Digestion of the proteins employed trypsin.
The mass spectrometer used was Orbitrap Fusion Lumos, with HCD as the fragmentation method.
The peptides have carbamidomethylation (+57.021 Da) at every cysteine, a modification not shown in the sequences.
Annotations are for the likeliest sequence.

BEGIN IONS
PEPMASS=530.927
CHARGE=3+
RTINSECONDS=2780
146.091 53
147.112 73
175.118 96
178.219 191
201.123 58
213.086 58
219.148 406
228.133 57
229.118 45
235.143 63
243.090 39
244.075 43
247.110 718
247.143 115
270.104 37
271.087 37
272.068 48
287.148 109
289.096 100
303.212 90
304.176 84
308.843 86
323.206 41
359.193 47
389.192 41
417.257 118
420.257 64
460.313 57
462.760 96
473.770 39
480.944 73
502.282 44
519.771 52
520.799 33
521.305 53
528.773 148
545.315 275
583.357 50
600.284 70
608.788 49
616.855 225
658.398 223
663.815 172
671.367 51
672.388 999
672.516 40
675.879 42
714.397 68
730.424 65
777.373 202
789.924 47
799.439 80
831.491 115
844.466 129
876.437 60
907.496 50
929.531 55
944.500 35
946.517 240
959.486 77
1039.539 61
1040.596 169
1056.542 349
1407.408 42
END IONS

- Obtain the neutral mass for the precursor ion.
  Result 1589.759 Da; calc: (m/z − 1.00728) × 3.

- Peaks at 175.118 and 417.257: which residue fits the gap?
  The gap equals 242.139 and corresponds to lysine (K) with a diglycine remnant of ubiquitin, which has a residue mass of 242.138.

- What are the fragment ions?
  175.118 = y1, 219.148 = a2, 247.143 = b2, 417.257 = y2, 519.771 = y8-H2O²⁺, 528.773 = y8²⁺, 545.315 = y3, 600.284 = y9-NH3²⁺, 608.788 = y9²⁺, 658.398 = y4, 663.815 = y10-H2O²⁺, 844.466 = y6, 959.486 = y7, 1056.542 = y8

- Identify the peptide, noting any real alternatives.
  FVQCPDGELQK[+114.0429]R
Probability: 99%
Looks chimeric with: KGVAINMVTEEDKR, 3+, precursor 530.62. Ions: 303.212 = y2, 583.357 = b6, 714.397 = b7, 777.373 = y6, 876.437 = y7